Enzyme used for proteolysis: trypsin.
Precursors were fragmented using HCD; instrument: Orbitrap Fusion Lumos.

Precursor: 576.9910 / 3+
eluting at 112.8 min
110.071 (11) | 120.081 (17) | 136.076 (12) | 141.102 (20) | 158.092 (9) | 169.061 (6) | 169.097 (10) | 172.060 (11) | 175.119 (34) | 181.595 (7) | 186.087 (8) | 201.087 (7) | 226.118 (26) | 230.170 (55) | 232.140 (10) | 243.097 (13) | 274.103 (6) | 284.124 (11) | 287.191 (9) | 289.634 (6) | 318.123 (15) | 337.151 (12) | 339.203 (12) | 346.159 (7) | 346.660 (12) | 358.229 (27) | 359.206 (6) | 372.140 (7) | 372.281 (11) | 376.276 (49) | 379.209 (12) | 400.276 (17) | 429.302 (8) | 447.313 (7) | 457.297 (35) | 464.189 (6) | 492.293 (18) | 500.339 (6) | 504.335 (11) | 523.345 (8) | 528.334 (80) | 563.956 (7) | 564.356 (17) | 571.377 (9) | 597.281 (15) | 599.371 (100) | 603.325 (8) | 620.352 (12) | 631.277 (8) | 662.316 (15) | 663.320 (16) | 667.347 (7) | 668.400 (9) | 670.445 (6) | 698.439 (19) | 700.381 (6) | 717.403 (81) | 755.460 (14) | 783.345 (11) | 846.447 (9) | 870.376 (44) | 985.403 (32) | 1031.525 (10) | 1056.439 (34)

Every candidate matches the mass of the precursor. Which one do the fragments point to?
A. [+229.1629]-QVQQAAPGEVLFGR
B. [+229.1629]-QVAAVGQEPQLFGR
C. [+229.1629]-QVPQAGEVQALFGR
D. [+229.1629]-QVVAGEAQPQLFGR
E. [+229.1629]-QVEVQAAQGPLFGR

B, [+229.1629]-QVAAVGQEPQLFGR. Count the b and y ions that match: 6 for A, 15 for B, 6 for C, 9 for D and 6 for E.

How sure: 0.99
Interpreted peaks:
120.08	immonium F
158.09	y1-NH3
175.12	y1
181.60	y3-NH3(2+)
186.09	int(GQ)
226.12	int(PQ)
230.17	tag ion
232.14	y2
339.20	int(PQL)
358.23	b1
359.21	y6(2+)
379.21	y3
429.30	a2
457.30	b2
492.29	y4
500.34	a3
528.33	b3
571.38	a4
599.37	b4
603.33	y5-NH3
620.35	y5
670.45	a5
698.44	b5
700.38	y6-NH3
717.40	y6
755.46	b6
846.45	y7
1031.53	y9